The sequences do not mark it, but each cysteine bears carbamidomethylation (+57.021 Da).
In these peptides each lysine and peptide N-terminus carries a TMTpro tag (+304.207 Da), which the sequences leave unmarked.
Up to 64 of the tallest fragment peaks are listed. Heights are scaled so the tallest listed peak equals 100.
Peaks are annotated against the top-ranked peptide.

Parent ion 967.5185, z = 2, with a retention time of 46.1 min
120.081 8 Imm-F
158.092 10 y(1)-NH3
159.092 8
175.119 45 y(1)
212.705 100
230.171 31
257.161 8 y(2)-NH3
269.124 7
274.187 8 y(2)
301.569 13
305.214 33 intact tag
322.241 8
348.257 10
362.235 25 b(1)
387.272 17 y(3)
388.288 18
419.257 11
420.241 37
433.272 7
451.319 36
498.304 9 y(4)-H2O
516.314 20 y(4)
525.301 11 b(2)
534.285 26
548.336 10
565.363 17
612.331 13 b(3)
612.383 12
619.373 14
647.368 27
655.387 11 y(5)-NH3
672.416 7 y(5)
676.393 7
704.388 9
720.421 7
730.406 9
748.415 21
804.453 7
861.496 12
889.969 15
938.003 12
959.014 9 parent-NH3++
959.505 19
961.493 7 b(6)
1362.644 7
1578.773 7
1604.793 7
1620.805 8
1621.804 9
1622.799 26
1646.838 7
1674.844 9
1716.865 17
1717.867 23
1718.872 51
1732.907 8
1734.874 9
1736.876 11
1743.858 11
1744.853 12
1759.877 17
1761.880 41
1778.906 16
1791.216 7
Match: GYSFTTTAEREIVR, probability 99%
Modifications: only the fixed ones
Molecular formula: C79[13C]7H137N21[15N]2O27
Monoisotopic mass: 1933.0230 Da
Mass error: -0.3 ppm
Explained intensity: 23%
Backbone bonds with an ion: 9 of 13
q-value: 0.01
Stretches of unproven order: F4-T6, T7-E9

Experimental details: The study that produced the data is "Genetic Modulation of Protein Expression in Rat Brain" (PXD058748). Source organism: Rattus norvegicus. Conditions of this sample: material: whole brain. Proteins were subjected to digestion with trypsin. Instrument = Orbitrap Fusion; fragmentation = HCD.